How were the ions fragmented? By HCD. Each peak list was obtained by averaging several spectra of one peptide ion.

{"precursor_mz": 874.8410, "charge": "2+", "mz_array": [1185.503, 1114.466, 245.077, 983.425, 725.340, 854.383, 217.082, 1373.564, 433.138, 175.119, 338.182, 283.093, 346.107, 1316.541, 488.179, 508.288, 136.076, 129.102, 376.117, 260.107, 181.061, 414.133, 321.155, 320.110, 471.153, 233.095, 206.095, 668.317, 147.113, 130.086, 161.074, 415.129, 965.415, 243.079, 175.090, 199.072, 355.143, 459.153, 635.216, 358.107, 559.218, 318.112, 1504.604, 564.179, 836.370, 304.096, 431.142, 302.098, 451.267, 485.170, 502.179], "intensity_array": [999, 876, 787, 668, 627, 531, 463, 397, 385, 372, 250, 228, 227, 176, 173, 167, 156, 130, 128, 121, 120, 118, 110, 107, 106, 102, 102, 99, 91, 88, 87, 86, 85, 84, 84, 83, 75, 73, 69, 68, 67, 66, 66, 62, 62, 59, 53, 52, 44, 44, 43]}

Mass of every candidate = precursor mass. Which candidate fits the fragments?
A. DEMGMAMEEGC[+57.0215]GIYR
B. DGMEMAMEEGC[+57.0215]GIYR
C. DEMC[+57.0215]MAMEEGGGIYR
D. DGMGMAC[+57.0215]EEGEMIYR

A; DEMGMAMEEGC[+57.0215]GIYR. Totals of matched b and y ions: 18 for A, 15 for B, 8 for C and 4 for D.

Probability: 99%
Assigned peaks: 1185.503 [y10+] | 1114.466 [y9+] | 245.077 [b2+] | 983.425 [y8+] | 725.340 [y6+] | 854.383 [y7+] | 217.082 [a2+] | 1373.564 [y12+] | 433.138 [b4+] | 175.119 [y1+] | 338.182 [y2+] | 1316.541 [y11+] | 508.288 [y4+] | 136.076 [Y immonium] | 376.117 [b3+] | 260.107 [int GMA] | 321.155 [y2-NH3+] | 320.110 [int MGM] | 668.317 [y5+] | 415.129 [b4-H2O+] | 965.415 [y8-H2O+] | 635.216 [b6+] | 358.107 [b3-H2O+] | 318.112 [int EMG] | 1504.604 [y13+] | 564.179 [b5+] | 836.370 [y7-H2O+] | 451.267 [y3+]